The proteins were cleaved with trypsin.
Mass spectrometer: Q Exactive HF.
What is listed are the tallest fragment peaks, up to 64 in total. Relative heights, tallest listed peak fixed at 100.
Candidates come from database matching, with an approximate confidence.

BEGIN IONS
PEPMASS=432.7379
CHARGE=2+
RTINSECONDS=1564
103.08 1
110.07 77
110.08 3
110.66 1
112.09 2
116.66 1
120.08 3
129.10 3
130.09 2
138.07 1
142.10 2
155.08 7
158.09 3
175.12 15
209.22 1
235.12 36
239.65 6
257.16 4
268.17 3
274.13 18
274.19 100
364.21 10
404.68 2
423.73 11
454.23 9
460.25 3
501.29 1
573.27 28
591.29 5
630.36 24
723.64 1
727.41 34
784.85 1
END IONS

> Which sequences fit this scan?
* HPGLADVR (confidence 99%)

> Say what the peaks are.
y2 = 274.19; imm(H) = 110.07; b2 = 235.12; y7 = 727.41; b6-18 = 573.27; y6 = 630.36; y1 = 175.12; precursor-18^2+ = 423.73; y7^2+ = 364.21; int(PGLAD) = 454.23; int(PG) = 155.08; b6 = 591.29; y2-17 = 257.16; int(PGL) = 268.17; y4 = 460.25; y1-17 = 158.09; imm(R-17) = 112.09

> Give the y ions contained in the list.
y1, y2, y4, y6 and y7.

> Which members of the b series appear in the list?
b2 and b6.

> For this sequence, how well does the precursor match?
A theoretical m/z of 432.7380 puts the error at -0.1 ppm.